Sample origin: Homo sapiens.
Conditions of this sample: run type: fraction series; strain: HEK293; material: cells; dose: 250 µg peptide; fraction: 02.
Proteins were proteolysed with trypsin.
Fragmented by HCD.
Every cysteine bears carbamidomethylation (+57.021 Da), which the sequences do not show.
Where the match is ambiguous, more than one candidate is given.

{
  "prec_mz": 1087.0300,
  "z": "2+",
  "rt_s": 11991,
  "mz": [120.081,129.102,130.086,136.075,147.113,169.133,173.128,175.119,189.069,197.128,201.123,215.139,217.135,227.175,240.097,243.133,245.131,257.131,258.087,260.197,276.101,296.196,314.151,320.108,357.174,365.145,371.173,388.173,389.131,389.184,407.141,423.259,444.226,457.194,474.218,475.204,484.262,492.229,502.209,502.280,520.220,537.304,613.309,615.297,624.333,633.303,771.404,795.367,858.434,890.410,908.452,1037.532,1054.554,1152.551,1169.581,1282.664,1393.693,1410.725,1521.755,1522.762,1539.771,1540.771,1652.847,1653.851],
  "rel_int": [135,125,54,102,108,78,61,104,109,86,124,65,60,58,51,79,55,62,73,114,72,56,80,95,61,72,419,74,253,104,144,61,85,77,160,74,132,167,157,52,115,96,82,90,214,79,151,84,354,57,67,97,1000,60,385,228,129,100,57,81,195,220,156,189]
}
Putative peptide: MGMSIIEQLDPVSFSNYLK via the M+1 peak (0.90)
PTMs: none
Theoretical neutral mass: 2171.0643 Da
Matched intensity: 76%
Bond coverage: 16 of 18
From protein: Protein MEMO1 (MEMO1, Q9Y316)
Position in protein: 219-237
Precursor neutral mass: 2172.045 Da (M+1 peak)
Residues whose order the peaks leave open: M1-G2, P11-V12
Identified fragments:
ion	m/z
y1+	147.113
y2+	260.197
y3+	423.259
y4+	537.304
y5+	624.333
y6+	771.404
y7+	858.434
y9+	1054.554
y10+	1169.581
y11+	1282.664
y12+	1410.725
y13+	1539.771
y14+	1652.847
b2+	189.069
b3+	320.108
b4+	407.141
b5+	520.220
b6+	633.303
b8+	890.410
y1-H2O+	129.102
y1-NH3+	130.086
y9-NH3+	1037.532
y10-NH3+	1152.551
y12-NH3+	1393.693
y13-H2O+	1521.755
b4-H2O+	389.131
b6-H2O+	615.297
a5+	492.229
internal PV-CO	169.133
internal SI-CO	173.128
internal PV	197.128
internal SI	201.123
internal IE-CO	215.139
internal II	227.175
internal IE	243.133
internal GMS	276.101
internal QLD	357.174
internal SNY	365.145
internal GMSI	389.184
imm(F)	120.081
imm(Y)	136.075
y13-H2O+ iso1	1522.762
y13+ iso1	1540.771
y14+ iso1	1653.851